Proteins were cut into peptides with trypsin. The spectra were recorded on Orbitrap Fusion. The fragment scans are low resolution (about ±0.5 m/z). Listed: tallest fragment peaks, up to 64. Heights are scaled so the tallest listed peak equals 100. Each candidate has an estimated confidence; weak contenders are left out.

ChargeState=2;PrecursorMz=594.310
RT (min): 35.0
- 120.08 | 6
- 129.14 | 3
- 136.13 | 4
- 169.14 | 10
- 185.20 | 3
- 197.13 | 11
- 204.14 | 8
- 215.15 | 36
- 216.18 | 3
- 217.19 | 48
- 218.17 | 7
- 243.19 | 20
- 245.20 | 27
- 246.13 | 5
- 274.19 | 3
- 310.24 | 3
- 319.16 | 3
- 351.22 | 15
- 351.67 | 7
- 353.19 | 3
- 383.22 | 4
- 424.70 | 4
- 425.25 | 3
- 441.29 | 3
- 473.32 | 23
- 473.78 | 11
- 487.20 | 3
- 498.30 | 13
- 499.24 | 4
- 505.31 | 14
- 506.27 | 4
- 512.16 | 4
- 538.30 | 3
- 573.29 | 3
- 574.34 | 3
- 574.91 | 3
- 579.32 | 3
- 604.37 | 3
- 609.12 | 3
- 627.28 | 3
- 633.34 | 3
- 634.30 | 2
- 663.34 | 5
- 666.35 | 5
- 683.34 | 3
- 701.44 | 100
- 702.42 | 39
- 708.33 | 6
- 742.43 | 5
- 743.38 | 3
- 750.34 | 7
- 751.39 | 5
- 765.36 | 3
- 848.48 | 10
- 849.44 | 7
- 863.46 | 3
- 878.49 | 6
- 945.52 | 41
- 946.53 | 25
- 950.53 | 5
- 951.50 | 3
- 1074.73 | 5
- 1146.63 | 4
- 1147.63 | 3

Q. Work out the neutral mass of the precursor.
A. 1186.605 Da, where the mass equals 2 times (m/z − 1.00728).

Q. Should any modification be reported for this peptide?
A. No, there is none to report.

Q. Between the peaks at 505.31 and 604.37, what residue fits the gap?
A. Observed 99.06, residue mass 99.07, matched to valine (V).

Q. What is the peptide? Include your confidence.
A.
* LEPFPVWDGK 99%

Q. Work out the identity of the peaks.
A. 120.08 -> immonium F, 129.14 -> y1-18, 204.14 -> y2, 215.15 -> a2, 243.19 -> b2, 319.16 -> y3, 351.22 -> y6^2, 473.32 -> y8^2, 505.31 -> y4, 506.27 -> y4 iso1, 604.37 -> y5, 701.44 -> y6, 702.42 -> y6 iso1, 848.48 -> y7, 849.44 -> y7 iso1, 945.52 -> y8, 946.53 -> y8 iso1

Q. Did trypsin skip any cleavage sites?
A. None.

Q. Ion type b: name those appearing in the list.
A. b2.